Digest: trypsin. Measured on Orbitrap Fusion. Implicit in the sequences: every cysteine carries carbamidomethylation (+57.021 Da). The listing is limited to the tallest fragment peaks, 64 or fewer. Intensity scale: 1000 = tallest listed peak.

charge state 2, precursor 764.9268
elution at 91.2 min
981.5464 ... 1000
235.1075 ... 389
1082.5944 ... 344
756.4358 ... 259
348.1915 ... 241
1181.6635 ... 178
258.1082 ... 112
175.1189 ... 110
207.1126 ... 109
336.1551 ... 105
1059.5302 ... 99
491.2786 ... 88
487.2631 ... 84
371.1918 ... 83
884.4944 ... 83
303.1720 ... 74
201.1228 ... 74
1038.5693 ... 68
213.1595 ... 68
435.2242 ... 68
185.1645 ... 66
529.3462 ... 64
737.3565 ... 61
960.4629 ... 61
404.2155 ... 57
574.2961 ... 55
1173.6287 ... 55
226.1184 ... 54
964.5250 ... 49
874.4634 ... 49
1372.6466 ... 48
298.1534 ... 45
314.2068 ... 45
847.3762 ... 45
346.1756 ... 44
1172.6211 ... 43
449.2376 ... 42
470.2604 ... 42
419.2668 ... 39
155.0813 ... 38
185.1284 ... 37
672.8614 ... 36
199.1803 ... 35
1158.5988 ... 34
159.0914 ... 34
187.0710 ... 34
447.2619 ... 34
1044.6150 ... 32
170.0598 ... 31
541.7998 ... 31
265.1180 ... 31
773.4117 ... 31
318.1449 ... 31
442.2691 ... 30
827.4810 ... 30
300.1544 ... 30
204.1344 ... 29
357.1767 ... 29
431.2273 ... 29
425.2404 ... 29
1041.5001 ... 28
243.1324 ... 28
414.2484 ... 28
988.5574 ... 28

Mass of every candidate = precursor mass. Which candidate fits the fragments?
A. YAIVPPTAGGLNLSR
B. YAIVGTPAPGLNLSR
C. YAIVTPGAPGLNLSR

Option: C; peptide: YAIVTPGAPGLNLSR. b and y ions with a match: 7 for A, 11 for B and 13 for C.

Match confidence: 99%
What each peak is:
m/z 155.08: int(PG)
m/z 175.12: y1
m/z 185.13: int(AI)
m/z 185.16: int(IV-CO)
m/z 201.12: int(VT)
m/z 207.11: a2
m/z 213.16: int(IV)
m/z 226.12: int(PGA)
m/z 235.11: b2
m/z 314.21: int(IVT)
m/z 348.19: b3
m/z 419.27: a4
m/z 447.26: b4
m/z 491.28: y10(2+)
m/z 541.80: y11(2+)
m/z 756.44: y7
m/z 773.41: b8
m/z 827.48: y8
m/z 884.49: y9
m/z 964.53: y10-NH3
m/z 981.55: y10
m/z 1082.59: y11
m/z 1181.66: y12